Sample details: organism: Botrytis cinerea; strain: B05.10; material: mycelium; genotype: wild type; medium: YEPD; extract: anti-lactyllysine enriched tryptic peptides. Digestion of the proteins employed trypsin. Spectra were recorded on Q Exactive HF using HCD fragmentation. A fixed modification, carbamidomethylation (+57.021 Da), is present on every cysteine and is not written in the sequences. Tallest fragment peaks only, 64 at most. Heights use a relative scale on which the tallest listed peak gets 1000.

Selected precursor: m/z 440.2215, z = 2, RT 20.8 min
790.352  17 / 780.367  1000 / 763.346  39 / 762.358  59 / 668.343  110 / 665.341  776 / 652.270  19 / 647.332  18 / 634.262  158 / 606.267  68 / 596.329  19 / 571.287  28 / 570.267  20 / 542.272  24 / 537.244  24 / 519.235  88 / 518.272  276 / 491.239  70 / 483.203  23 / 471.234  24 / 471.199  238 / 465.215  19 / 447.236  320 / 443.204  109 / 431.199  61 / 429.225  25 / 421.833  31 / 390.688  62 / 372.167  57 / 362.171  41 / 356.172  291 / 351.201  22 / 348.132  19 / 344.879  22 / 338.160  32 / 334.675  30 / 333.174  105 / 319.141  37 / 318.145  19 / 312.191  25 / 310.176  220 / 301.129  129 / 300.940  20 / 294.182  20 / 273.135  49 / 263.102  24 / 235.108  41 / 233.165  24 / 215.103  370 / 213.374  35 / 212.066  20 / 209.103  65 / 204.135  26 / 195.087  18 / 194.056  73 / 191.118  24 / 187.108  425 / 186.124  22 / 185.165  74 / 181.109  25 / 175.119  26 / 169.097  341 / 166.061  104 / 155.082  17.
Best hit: VDFAHYK (0.98)
Mods: none | Backbone bonds with an ion: 5 of 6 | Measured neutral mass: 878.428 Da | Order taken from the database: Y6-K7
Assignments:
y2: 310.176
y3: 447.236
y4: 518.272
y5: 665.341
y5++: 333.174
y6: 780.367
y6++: 390.688
b2: 215.103
b3: 362.171
b5: 570.267
y3-H2O: 429.225
y6-H2O: 762.358
y6-NH3: 763.346
a2: 187.108
a5: 542.272
internal AH-CO: 181.109
internal AH: 209.103
internal DF-CO: 235.108
internal DF: 263.102
internal HY-CO: 273.135
internal HY: 301.129
internal FAH: 356.172
internal AHY: 372.167
internal DFAH: 471.199
internal FAHY: 519.235